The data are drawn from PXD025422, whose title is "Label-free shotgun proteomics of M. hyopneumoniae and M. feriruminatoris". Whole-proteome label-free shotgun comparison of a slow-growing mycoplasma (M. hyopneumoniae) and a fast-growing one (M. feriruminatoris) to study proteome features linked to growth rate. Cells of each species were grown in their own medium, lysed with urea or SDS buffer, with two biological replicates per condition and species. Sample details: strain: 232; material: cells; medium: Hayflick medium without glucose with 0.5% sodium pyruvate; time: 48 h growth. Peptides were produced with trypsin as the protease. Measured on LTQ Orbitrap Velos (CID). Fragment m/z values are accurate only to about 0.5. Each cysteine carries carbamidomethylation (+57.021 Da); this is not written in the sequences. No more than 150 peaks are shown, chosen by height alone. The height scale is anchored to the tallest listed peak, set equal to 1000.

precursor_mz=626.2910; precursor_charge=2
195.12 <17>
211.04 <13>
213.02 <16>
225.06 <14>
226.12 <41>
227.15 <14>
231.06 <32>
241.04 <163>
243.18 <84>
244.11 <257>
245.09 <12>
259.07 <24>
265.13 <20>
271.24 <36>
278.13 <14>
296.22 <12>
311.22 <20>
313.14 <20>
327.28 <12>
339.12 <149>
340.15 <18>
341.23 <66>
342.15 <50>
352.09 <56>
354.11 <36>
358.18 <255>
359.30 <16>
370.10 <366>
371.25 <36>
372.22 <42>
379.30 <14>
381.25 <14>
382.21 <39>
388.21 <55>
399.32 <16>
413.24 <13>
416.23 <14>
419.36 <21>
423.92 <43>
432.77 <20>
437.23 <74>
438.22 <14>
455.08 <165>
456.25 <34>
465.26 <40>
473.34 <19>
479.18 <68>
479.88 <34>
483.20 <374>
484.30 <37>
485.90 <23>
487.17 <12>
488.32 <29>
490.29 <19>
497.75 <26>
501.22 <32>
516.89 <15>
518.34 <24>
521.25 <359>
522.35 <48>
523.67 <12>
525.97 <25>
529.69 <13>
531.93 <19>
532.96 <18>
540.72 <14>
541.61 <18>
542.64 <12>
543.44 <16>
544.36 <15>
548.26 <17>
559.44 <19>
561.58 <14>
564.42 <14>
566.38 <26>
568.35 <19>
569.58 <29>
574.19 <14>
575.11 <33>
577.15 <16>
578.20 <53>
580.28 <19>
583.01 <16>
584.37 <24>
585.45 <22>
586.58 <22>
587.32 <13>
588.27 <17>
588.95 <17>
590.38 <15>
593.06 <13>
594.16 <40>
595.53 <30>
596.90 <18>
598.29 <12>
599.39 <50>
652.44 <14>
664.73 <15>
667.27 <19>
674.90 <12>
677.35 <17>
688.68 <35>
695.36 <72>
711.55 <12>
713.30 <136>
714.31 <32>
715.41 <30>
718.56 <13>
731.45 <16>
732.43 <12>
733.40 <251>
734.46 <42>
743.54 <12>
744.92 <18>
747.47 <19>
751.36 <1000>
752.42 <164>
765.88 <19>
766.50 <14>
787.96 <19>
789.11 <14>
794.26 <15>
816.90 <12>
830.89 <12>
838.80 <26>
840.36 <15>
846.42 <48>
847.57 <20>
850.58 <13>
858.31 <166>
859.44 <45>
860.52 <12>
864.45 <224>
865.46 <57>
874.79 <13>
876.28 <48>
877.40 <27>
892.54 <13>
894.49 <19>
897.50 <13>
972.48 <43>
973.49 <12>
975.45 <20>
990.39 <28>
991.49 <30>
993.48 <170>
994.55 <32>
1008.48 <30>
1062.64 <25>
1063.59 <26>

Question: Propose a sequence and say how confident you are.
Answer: EEELETYNPK
Estimated probability: 0.99

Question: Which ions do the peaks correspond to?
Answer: 226.12 is y2-H2O; 231.06 is a2; 241.04 is b2-H2O; 244.11 is y2; 259.07 is b2; 341.23 is y3-NH3; 358.18 is y3; 359.30 is y3 M+1; 370.10 is b3-H2O; 371.25 is b3-H2O M+1; 388.21 is b3; 483.20 is b4-H2O; 484.30 is b4-H2O M+1; 501.22 is b4; 521.25 is y4; 522.35 is y4 M+1; 713.30 is b6-H2O; 714.31 is b6-H2O M+1; 733.40 is y6-H2O; 734.46 is y6-H2O M+1; 751.36 is y6; 752.42 is y6 M+1; 846.42 is y7-H2O; 847.57 is y7-H2O M+1; 864.45 is y7; 865.46 is y7 M+1; 876.28 is b7-H2O; 877.40 is b7-H2O M+1; 990.39 is b8-H2O; 993.48 is y8; 994.55 is y8 M+1; 1008.48 is b8

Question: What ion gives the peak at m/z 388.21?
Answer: That peak, m/z 388.21, is b3: the first 3 residues (EEE), charge 1+.

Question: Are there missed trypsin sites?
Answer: Zero missed sites.

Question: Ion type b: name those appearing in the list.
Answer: b2, b3, b4 and b8.

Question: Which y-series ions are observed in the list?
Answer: y2, y3, y4, y6, y7 and y8.